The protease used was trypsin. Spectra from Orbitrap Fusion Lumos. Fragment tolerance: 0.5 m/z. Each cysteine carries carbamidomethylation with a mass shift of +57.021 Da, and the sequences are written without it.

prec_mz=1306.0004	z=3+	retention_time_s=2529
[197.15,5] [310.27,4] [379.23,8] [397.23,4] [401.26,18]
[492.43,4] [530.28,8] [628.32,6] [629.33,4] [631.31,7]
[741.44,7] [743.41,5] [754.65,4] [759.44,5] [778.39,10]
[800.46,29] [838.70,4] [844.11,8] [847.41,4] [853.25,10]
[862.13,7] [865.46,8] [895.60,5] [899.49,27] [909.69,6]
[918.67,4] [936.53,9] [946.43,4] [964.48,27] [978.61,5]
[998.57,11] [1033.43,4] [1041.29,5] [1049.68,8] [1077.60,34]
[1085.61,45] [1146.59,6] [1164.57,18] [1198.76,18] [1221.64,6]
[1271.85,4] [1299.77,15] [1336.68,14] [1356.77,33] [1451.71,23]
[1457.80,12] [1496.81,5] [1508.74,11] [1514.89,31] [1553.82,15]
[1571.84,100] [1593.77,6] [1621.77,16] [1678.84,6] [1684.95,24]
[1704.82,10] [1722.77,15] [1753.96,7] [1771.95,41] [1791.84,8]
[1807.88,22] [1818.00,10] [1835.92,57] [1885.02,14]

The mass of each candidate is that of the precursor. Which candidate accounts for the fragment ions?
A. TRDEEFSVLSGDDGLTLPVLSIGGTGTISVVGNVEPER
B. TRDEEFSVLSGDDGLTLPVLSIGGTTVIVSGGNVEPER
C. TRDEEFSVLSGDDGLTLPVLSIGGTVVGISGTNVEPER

TRDEEFSVLSGDDGLTLPVLSIGGTGTISVVGNVEPER, labeled A. Matches (b and y ions) = 34 for A, 30 for B and 29 for C.

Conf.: confident
Annotation: 401.26 is y3 | 530.28 is y4 | 631.31 is b5 | 743.41 is y6 | 778.39 is b6 | 800.46 is y7 | 847.41 is b7-H2O | 862.13 is b16++ | 865.46 is b7 | 899.49 is y8 | 918.67 is b17++ | 936.53 is a8 | 946.43 is b8-H2O | 964.48 is b8 | 998.57 is y9 | 1041.29 is y21++ | 1077.60 is b9 | 1085.61 is y10 | 1146.59 is b10-H2O | 1164.57 is b10 | 1198.76 is y11 | 1221.64 is b11 | 1271.85 is b25-H2O++ | 1299.77 is y12 | 1336.68 is b12 | 1356.77 is y13 | 1451.71 is b13 | 1457.80 is y14 | 1496.81 is y15-H2O | 1508.74 is b14 | 1514.89 is y15 | 1553.82 is y16-H2O | 1571.84 is y16 | 1593.77 is a15 | 1621.77 is b15 | 1684.95 is y17 | 1704.82 is b16-H2O | 1722.77 is b16 | 1753.96 is y18-H2O | 1771.95 is y18 | 1807.88 is a17 | 1818.00 is b17-H2O | 1835.92 is b17 | 1885.02 is y19